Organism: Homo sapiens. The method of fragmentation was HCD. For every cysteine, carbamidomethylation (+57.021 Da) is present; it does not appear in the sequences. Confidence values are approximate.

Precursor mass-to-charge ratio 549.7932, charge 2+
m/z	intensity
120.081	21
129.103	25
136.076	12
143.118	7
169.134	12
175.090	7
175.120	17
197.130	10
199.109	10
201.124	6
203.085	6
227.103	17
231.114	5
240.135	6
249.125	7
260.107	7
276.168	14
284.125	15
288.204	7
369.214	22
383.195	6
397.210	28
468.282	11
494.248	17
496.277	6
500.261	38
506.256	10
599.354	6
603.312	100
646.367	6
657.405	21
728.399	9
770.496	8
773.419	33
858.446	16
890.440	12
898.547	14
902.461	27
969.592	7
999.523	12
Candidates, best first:
1) VPEGIPTETR (prob. 0.99)
PTMs: none | Formula: C47H79N13O17 | Calculated monoisotopic mass: 1097.5717 Da | Precursor mass error: +0.1 ppm | Bonds covered: 8 of 9 | Source protein: Leucine-rich repeat and immunoglobulin-like domain-containing nogo receptor-interacting protein 1 (LINGO1, Q96FE5)
Assigned peaks:
y1	175.120
y2	276.168
y4	506.256
y5	603.312
y7	773.419
y8	902.461
y9	999.523
y9^2	500.261
b2	197.130
b4	383.195
b5	496.277
a2	169.134
a5	468.282
int(PT)	199.109
int(PE)	227.103
int(PEG)	284.125
int(GIPT)	369.214
int(PEGI)	397.210